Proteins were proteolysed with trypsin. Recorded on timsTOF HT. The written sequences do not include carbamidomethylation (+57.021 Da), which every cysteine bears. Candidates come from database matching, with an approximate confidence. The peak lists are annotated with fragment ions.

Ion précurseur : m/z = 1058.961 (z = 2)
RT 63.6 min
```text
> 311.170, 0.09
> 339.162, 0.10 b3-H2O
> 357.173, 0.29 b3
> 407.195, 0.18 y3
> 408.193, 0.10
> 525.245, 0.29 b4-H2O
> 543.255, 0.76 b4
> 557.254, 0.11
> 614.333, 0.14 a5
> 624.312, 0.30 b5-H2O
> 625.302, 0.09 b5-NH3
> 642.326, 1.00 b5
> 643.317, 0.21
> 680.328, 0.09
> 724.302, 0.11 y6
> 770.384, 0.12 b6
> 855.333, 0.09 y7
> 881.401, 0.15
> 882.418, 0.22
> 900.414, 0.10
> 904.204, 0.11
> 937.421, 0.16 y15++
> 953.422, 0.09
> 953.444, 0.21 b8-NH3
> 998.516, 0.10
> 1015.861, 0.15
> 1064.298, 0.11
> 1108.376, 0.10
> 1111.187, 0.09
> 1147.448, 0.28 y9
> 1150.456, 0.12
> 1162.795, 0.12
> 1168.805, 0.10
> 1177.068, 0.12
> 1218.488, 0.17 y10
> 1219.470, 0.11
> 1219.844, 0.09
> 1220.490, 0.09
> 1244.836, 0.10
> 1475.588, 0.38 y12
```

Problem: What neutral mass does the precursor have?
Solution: From (m/z − 1.00728) × 2 we get 2115.907 Da.

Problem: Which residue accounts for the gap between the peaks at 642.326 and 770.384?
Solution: Spacing 128.058 -> glutamine (Q), residue mass 128.059.

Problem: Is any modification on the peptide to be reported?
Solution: Nope.

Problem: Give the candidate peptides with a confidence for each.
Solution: ENIWVQEAYEMDAMMEK
Conf.: 0.99